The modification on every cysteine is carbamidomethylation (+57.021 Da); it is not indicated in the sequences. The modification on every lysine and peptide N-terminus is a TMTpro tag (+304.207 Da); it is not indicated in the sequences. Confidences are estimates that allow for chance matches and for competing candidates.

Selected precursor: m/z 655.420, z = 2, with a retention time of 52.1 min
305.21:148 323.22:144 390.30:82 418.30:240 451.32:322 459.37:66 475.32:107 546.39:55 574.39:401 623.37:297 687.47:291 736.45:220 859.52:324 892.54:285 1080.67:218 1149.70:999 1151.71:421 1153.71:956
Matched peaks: 451.32 y1; 623.37 y3; 736.45 y4; 892.54 y6; 418.30 b1; 475.32 b2; 574.39 b3; 687.47 b4; 859.52 b6; 390.30 a1; 546.39 a3; 305.21 cleaved tag
Peptide call: LGVIGDK (0.95)
Molecular formula: C47[13C]14H106N10[15N]4O16
Theoretical neutral mass: 1308.8262 Da
Bond coverage: 5 of 6
Protein: Cation-independent mannose-6-phosphate receptor (IGF2R, P11717)
Position in protein: 2065-2071
Organism: Homo sapiens
Measured neutral mass: 1308.825 Da
Order taken from the database: G5-D6

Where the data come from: Taxonomy: Homo sapiens. Recorded for this sample: run type: fraction series; extract: whole proteome (no phospho-enrichment); tmt channels: vehicle (DMSO) or ALK inhibitor (AL1), monoculture or coculture with fibroblasts, 4 replicates each; fraction: 20. Digestion of the proteins employed trypsin. The measurements were made on Q Exactive.